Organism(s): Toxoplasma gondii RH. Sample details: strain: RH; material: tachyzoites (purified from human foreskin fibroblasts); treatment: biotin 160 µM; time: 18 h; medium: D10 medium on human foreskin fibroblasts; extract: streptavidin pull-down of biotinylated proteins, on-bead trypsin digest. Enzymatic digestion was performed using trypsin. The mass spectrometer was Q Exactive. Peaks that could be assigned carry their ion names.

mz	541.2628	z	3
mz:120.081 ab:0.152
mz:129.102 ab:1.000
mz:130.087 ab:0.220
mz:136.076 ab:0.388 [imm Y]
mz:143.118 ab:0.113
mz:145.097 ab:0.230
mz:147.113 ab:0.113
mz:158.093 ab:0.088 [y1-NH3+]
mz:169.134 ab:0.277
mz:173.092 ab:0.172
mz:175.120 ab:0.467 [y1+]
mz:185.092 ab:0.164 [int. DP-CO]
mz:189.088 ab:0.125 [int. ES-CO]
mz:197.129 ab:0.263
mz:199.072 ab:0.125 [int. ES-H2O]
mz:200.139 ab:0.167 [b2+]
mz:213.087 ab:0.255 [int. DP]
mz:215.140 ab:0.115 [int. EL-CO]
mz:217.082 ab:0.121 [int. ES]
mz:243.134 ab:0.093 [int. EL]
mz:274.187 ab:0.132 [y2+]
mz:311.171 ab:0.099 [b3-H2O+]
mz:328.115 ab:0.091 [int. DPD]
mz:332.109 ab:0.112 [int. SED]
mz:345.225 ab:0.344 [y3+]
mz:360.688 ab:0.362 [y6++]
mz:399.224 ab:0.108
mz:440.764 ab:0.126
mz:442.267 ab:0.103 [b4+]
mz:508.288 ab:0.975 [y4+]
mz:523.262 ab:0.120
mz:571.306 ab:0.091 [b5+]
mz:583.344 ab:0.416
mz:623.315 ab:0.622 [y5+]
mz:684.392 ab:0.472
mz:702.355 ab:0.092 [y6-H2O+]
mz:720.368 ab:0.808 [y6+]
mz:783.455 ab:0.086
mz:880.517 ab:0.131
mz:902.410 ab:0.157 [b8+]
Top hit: AKELESEDPDYAVR (0.99)
Formula: C69H108N18O27
Calculated monoisotopic mass: 1620.7631 Da
Precursor mass error: +2.1 ppm
Intensity explained: 60%
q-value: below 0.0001
Protein match: Peroxisomal catalase (Q9XZD5)
Taxon: Toxoplasma gondii
Measured neutral mass: 1620.767 Da
Order not fixed by the main ion series: A1-K2, E3-L4, S6-D8